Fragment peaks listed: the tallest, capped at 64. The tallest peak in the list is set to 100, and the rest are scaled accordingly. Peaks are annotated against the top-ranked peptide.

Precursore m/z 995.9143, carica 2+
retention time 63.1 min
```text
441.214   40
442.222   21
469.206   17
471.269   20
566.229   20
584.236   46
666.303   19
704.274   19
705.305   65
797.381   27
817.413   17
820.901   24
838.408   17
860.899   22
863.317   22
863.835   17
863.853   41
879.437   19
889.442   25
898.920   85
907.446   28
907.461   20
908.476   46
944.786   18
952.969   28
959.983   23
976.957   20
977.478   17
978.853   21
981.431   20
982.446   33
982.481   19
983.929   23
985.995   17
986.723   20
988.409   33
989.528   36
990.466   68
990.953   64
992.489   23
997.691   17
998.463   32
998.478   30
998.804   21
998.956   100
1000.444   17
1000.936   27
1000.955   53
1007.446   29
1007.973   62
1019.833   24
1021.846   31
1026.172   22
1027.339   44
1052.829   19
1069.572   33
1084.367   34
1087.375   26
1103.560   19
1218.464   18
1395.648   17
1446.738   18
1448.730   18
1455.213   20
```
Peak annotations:
441.214 a_4+
469.206 b_4+
566.229 b_5-H2O+
584.236 b_5+
863.853 y_14++
889.442 b_8-H2O+
907.461 b_8+
1027.339 y_7+
1084.367 y_8+
Best hit: TYGFDPLIGC[+57.0215]EDC[+57.0215]QC[+57.0215]R (prob. 90%)
Modifications: carbamidomethylation on C10, carbamidomethylation on C13 and carbamidomethylation on C15
Monoisotopic mass: 1989.8019 Da
Precursor mass error: +6.1 ppm
Matched intensity: 15%
Bond coverage: 5 of 15
Measured neutral mass: 1989.814 Da

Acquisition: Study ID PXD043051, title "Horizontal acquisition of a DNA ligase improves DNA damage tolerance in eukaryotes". Species of origin: Adineta vaga. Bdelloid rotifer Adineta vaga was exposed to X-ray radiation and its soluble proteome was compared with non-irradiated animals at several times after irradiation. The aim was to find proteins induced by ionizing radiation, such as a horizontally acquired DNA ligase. Conditions of this sample: material: whole animal soluble protein extract. Protein digestion was performed with trypsin. Measured on timsTOF Pro.